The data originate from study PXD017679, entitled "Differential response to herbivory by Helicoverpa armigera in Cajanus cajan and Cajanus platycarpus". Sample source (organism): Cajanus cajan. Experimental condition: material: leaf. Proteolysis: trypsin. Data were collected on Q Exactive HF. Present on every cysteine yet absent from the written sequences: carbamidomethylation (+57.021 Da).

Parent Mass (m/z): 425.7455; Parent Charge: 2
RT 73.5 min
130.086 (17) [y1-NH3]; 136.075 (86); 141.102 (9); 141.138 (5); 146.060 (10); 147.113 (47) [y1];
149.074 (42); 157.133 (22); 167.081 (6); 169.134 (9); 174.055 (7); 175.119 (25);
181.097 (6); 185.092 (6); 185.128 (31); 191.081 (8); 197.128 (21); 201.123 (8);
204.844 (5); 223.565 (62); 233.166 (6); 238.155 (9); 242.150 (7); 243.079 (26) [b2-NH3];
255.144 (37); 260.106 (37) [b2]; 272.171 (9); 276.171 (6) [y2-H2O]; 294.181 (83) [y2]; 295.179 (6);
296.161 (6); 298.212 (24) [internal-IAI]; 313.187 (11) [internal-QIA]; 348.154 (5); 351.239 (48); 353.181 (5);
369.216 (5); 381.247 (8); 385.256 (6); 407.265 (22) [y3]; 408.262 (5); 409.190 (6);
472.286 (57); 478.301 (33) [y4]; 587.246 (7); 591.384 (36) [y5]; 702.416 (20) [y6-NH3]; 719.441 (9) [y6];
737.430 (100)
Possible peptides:
  MQIAIFK, confident
Modifications: none | Chemical formula: C40H67N9O9S | Bonds covered: 6 of 6 | Protein match: 26S proteasome non-ATPase regulatory subunit 13 (KK1_000622, A0A151SHV3)